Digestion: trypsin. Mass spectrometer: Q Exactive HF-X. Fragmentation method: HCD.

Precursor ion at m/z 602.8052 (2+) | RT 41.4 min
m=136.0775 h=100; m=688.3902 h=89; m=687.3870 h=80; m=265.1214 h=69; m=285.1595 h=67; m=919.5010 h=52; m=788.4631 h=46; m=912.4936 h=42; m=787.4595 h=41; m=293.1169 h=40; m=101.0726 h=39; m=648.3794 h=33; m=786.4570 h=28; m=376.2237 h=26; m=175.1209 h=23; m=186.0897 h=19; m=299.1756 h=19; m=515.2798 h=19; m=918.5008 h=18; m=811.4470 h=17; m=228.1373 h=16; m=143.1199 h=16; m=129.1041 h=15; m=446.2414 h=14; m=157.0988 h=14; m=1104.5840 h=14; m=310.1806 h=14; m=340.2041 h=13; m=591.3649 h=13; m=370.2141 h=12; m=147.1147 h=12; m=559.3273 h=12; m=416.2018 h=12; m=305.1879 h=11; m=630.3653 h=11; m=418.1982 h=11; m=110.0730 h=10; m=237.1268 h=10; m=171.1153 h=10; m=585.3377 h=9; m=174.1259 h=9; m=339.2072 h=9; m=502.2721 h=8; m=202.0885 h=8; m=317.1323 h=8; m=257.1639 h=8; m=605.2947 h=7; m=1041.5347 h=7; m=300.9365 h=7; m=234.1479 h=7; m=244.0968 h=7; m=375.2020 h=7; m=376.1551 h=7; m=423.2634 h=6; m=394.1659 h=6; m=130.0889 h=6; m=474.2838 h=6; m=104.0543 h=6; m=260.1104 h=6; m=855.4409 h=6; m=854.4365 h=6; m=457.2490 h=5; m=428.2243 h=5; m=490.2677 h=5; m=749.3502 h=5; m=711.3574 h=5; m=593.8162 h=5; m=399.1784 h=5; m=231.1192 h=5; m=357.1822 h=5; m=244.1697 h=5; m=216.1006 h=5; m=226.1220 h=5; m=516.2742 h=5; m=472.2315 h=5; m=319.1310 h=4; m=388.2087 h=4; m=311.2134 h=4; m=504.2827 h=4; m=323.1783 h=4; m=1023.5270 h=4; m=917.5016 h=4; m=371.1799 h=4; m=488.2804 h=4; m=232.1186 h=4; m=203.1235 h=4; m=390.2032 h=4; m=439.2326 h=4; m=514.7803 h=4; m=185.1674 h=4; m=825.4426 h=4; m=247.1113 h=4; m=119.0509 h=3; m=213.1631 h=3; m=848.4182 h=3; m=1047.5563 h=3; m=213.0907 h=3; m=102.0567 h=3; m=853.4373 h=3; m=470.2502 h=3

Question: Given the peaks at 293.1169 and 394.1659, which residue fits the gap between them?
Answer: The residue matching the gap of 101.0490 is threonine (T), residue mass 101.0477.

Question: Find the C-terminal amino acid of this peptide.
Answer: K (lysine).

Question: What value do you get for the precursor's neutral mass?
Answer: The expression (m/z − 1.00728) × 2 evaluates to 1203.596 Da.

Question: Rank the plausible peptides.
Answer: YETYGPALYK [confident, 99%]

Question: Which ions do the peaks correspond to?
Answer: immonium E (102.06) | y1-H2O (129.10) | y1-NH3 (130.09) | immonium Y (136.08) | y1 (147.11) | internal-GPA (226.12) | a2 (265.12) | b2 (293.12) | y2 (310.18) | internal-GPAL (339.21) | b3-H2O (376.16) | b3 (394.17) | y3 (423.26) | y6 (648.38) | y7 (811.45) | y8 (912.49) | y9-H2O (1023.53) | y9 (1041.53)
Looks chimeric with: VGQMVGALAAER (2+), giving b2 (157.10) | y1 (175.12) | b3 (285.16) | y3 (375.20) | b4 (416.20) | y4 (446.24) | y5 (559.33) | y6 (630.37) | y7 (687.39) | y8 (786.46) | y9 (917.50)